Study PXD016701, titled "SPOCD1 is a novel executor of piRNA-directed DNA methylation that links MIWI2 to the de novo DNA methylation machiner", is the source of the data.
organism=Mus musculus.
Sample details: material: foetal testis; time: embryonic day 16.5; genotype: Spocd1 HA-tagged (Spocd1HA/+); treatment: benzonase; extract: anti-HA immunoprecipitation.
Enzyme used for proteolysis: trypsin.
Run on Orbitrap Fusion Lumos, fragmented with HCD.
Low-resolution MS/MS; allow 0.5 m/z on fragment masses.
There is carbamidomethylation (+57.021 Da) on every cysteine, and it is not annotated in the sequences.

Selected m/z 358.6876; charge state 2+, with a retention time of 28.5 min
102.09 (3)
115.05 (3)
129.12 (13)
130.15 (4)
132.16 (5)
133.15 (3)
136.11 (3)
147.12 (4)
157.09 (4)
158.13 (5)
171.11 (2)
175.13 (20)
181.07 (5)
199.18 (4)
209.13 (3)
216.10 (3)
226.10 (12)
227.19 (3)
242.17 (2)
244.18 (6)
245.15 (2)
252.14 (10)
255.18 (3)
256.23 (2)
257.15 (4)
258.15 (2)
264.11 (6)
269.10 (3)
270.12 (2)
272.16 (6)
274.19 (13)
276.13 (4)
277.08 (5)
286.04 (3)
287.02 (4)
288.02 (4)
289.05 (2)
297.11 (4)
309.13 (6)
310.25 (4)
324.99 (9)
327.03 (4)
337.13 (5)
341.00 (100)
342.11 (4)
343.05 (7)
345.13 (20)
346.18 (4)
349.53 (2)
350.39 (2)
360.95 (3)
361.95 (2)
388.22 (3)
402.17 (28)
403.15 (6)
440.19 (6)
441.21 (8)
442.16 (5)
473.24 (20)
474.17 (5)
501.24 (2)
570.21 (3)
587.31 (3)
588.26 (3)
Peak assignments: 402.17 y4 | 175.13 y1 | 473.24 y5 | 345.13 y3 | 274.19 y2 | 226.10 b2-H2O | 403.15 y4 13C | 244.18 b2 | 474.17 y5 13C | 297.11 b3-H2O | 257.15 y2-NH3 | 157.09 y1-H2O | 102.09 a1 | 587.31 y6 | 216.10 a2
Possible sequences:
1. ENAGAVR - confident, 99%
Mods: none; Monoisotopic mass: 715.3613 Da; Mass error: -0.9 ppm; Intensity explained: 34%; Measured neutral mass: 715.361 Da; Order not shown by the fragments: none